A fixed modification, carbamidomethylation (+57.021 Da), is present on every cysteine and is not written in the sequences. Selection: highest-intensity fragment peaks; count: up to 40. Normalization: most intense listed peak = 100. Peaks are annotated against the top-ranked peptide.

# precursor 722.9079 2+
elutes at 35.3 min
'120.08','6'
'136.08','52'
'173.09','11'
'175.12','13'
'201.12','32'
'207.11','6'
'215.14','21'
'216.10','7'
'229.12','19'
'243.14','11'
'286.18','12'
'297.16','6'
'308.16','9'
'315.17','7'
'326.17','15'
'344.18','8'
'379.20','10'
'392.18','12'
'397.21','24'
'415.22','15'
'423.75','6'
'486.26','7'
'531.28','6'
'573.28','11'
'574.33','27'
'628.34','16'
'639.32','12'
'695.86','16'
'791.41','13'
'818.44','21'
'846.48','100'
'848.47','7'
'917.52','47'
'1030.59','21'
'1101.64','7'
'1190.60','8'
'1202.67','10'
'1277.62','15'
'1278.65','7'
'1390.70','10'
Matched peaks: 175.12 is y1 +R | 917.52 is y8 | 1030.59 is y9 +L | 1101.64 is y10 +A | 215.14 is b2 +TI | 344.18 is b3 +E | 415.22 is b4 +A | 326.17 is b3-H2O | 397.21 is b4-H2O
Candidate peptides:
  TIEALMDRGAIVR: probable, 90%
Modified residues: none
Formula: C61H109N19O19S
Calculated mass: 1443.7868 Da
Explained intensity: 26%
Bond coverage: 5 of 12
Protein's organism: Homo sapiens
Measured neutral mass: 1443.801 Da
Residues the ladder does not order: T1-I2, M6-V12

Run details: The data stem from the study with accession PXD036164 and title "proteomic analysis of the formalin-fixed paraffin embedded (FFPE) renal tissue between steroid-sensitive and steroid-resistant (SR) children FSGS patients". Sampled organism(s): Homo sapiens. Digestion: trypsin. MS2 spectra: HCD, acquired on Q Exactive HF.